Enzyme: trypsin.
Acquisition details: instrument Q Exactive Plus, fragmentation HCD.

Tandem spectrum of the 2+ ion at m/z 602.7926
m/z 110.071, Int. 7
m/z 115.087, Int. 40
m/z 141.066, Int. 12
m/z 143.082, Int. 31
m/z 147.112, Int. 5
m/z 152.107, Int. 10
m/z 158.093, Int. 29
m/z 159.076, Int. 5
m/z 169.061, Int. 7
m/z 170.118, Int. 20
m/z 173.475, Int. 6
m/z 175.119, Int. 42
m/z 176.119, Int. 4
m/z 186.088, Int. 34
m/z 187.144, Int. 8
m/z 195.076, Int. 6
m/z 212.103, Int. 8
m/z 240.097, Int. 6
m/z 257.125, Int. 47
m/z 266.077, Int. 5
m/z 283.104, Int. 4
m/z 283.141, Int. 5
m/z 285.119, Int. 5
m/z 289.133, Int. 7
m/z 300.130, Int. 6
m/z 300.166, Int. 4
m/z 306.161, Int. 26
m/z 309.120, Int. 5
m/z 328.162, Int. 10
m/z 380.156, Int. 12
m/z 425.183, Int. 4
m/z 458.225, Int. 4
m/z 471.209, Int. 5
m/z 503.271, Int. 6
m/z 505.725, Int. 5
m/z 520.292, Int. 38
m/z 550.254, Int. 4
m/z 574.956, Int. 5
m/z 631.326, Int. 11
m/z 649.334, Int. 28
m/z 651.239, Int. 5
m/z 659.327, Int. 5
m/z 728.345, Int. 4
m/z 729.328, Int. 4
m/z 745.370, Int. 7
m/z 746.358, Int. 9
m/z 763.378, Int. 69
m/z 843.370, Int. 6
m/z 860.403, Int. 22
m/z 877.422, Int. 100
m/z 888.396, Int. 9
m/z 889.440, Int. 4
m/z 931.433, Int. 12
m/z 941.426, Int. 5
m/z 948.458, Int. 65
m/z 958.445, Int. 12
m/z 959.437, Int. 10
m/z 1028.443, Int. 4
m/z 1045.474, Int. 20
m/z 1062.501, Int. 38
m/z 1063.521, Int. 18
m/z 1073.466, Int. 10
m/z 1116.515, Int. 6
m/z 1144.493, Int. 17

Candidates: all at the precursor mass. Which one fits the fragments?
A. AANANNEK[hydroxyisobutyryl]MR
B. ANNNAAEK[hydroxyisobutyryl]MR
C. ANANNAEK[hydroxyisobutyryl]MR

Best fit: A

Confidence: high
Ions assigned: 175.119 [y1 +R], 306.161 [y2 +M], 520.292 [y3 +K[hydroxyisobutyryl]], 649.334 [y4 +E], 763.378 [y5 +N], 877.422 [y6 +N], 948.458 [y7 +A], 1062.501 [y8 +N], 143.082 [b2 +AA], 257.125 [b3 +N], 328.162 [b4 +A], 158.093 [y1-NH3], 289.133 [y2-NH3], 631.326 [y4-H2O], 745.370 [y5-H2O], 746.358 [y5-NH3], 931.433 [y7-NH3], 1045.474 [y8-NH3], 1116.515 [y9-NH3], 240.097 [b3-NH3], 425.183 [b5-NH3], 115.087 [a2], 300.166 [a4], 186.088 [internal AN], 300.130 [internal NAN], 458.225 [internal NEK[hydroxyisobutyryl]]